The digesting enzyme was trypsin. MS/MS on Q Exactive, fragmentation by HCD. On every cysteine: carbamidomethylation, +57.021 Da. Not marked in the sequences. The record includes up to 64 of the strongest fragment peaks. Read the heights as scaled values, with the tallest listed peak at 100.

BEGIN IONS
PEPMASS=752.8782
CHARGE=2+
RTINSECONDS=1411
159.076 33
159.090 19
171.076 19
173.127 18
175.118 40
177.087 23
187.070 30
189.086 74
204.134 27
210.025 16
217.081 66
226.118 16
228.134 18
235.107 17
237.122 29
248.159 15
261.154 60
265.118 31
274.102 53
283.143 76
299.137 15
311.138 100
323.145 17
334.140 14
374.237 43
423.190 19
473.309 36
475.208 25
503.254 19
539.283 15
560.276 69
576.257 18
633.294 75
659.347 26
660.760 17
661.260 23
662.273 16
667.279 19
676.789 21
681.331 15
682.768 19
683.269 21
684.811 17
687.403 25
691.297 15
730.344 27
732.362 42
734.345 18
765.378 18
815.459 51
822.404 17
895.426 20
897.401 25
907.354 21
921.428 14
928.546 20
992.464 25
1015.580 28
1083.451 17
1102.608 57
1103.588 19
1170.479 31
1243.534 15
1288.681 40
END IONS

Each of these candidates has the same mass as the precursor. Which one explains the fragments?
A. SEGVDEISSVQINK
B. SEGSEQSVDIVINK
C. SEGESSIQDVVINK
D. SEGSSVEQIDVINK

Choice C (SEGESSIQDVVINK). Compare the matched b and y ions: 5 for A, 7 for B, 11 for C and 6 for D.

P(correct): 0.99
What each peak is:
  189.086 a2
  217.081 b2
  261.154 y2
  1102.608 y10
  274.102 b3
  815.459 y7
  374.237 y3
  1288.681 y12
  473.309 y4
  1015.580 y9
  687.403 y6
  928.546 y8